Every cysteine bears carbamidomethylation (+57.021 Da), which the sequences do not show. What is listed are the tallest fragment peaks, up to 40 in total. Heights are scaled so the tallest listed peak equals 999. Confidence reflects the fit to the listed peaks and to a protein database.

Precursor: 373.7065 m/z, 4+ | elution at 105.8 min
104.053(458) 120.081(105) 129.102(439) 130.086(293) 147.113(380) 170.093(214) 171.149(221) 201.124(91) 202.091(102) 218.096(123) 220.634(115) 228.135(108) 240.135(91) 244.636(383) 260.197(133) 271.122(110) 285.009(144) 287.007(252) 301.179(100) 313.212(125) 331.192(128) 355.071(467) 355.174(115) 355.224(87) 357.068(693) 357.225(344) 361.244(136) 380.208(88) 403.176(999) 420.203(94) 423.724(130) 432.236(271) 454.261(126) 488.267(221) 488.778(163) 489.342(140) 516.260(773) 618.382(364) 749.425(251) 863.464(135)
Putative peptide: MRDILNMEKTLK - very high
Monoisotopic mass: 1490.7949 Da
Mass error: +1.3 ppm
Protein match: Carbamoyl-phosphate synthase [ammonia], mitochondrial (CPS1, P31327)
Location: 881-892
Taxon: Homo sapiens
Neutral mass: 1490.797 Da
Identified fragments: 147.113 is y1, 260.197 is y2, 361.244 is y3, 489.342 is y4, 618.382 is y5, 749.425 is y6, 863.464 is y7, 432.236 is y7 2+, 488.778 is y8 2+, 454.261 is y11 3+, 403.176 is b3, 202.091 is b3 2+, 516.260 is b4, 129.102 is y1-H2O, 130.086 is y1-NH3, 301.179 is y5-NH3 2+, 423.724 is y7-NH3 2+, 271.122 is b2-NH3, 488.267 is a4, 228.135 is int. LN, 104.053 is Imm-M

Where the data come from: Origin (species): Homo sapiens. Recorded for this sample: method: Q Exactive, LC-MS/MS. Digestion enzyme: trypsin. Fragmentation mode: HCD.